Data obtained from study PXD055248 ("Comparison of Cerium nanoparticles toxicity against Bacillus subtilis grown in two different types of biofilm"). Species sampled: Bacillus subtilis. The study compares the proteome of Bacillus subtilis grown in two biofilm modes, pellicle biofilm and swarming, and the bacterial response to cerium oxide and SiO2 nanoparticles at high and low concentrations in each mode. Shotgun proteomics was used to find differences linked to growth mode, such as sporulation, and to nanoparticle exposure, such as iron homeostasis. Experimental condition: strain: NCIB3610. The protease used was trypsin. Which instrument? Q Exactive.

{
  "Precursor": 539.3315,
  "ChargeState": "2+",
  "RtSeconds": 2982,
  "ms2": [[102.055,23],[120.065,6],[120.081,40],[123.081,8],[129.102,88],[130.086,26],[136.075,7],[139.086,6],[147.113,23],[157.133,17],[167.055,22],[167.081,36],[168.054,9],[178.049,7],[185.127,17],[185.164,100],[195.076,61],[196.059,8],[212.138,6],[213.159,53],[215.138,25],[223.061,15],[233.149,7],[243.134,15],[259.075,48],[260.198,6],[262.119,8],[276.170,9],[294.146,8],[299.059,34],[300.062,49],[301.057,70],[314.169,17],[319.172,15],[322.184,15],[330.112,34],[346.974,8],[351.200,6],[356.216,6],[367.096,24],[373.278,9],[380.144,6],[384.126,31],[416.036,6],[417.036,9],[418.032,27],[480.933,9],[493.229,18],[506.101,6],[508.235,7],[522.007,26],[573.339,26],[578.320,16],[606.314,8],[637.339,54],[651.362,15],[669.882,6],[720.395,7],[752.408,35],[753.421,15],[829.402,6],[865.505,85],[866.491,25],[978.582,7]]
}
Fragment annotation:
ion	m/z
y1 +K	147.113
y2 +L	260.198
y3 +L	373.278
y5 +YD	651.362
y6 +T	752.408
y7 +L	865.505
y8 +L	978.582
b2 +VL	213.159
y1-H2O	129.102
y1-NH3	130.086
a2	185.164
int TYD	380.144
int LTYD	493.229
Y immonium	136.075
Proposed peptides:
* VLLTYDLLK, probability 0.99
Molecular formula: C52H88N10O14
Monoisotopic mass: 1076.6481 Da
Source protein: Acetoin utilization protein AcuC (acuC, P39067)
Protein positions: 28-36
Species: Bacillus subtilis